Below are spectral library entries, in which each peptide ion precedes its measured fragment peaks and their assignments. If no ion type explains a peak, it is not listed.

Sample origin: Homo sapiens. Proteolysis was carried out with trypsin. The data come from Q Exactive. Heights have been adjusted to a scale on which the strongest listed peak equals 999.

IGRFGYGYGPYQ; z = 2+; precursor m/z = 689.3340
130.050 429 y1-NH3
136.076 516 imm Y
143.118 94 a2
147.076 565 y1
155.081 242 int GP
171.113 81 b2
233.128 341 int PY-CO
261.123 197 int PY
310.139 195 y2
318.144 151 int YGP
327.214 99 b3
407.191 218 y3
446.201 17 y4-H2O
464.212 208 y4
477.234 59 b9-H2O^2
525.759 30 b10-H2O^2
531.300 40 b5
607.291 88 b11-H2O^2
666.371 123 a6
694.366 114 b6
723.392 48 a7
751.388 209 b7
886.455 566 a8
914.449 372 b8
943.476 295 a9
953.458 35 b9-H2O
971.471 999 b9
1068.526 40 b10
1203.592 662 a11
1231.588 285 b11
1264.573 63 y11
ID confidence: secure